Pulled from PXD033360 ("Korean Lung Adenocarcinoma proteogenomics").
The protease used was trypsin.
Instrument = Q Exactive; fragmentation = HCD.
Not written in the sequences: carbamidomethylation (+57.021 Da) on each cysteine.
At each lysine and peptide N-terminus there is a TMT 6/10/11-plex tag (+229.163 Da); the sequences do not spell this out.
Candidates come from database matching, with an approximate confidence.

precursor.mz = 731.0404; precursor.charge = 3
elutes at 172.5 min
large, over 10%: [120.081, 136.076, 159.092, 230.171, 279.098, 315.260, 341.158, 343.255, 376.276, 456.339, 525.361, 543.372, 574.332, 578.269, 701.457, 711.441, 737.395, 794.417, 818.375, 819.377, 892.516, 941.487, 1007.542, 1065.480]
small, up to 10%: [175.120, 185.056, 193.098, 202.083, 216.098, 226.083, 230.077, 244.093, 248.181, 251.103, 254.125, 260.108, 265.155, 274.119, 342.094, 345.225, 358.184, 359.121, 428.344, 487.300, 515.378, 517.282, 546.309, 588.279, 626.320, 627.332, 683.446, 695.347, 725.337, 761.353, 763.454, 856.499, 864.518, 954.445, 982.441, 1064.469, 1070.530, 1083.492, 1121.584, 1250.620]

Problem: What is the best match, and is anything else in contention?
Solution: LISWYDNEFGYSNRVV
Probability: 99%
Alternatives: n/a

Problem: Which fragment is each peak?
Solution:
imm(Y) 136.08
b3 543.37
y7 794.42
b1 343.26
b2 456.34
imm(F) 120.08
cleaved tag 230.17
b6 1007.54
y5 574.33
y8 941.49
b3-H2O 525.36
b4-H2O 711.44
imm(W) 159.09
a1 315.26
y6 737.40
b5 892.52
internal YD 279.10
y4 487.30
a2 428.34
b7 1121.58
internal NE-H2O 226.08
internal DN 230.08
a5 864.52
internal NE 244.09
a3 515.38
internal SNR 358.18
internal SN 202.08
b8 1250.62
internal SW 274.12
internal YS 251.10
internal NE-CO 216.10
y9 1070.53
internal DNE 359.12